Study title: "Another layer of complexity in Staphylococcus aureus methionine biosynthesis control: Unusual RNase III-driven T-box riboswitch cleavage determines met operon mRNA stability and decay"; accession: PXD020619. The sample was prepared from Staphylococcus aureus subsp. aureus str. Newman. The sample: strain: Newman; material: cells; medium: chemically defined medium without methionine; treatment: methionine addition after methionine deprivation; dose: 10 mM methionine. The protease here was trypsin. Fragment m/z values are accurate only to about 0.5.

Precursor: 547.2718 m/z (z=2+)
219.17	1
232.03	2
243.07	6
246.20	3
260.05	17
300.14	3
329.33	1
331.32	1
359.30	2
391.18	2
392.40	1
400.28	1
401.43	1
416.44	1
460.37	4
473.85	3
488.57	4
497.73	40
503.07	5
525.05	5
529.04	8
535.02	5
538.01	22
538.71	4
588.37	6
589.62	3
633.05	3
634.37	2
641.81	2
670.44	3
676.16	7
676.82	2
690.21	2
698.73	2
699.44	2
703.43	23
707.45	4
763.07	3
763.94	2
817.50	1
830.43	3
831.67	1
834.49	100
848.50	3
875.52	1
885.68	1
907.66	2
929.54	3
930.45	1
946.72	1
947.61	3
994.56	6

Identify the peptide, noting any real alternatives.
VC[+57.0215]MDQTIVK
How sure: 0.99

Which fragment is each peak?
834.49 -> y7 | 497.73 -> y8++ | 703.43 -> y6 | 538.01 -> parent-H2O++ | 260.05 -> b2 | 588.37 -> y5 | 994.56 -> y8 | 460.37 -> y4 | 848.50 -> b7 | 246.20 -> y2 | 830.43 -> b7-H2O | 947.61 -> b8 | 929.54 -> b8-H2O | 391.18 -> b3 | 634.37 -> b5 | 359.30 -> y3

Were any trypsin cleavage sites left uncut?
No missed sites.

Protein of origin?
Alanine racemase (alr, A6QIR5), residues 310 to 318.

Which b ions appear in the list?
b2, b3, b5, b7 and b8.

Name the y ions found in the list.
y2, y3, y4, y5, y6, y7 and y8.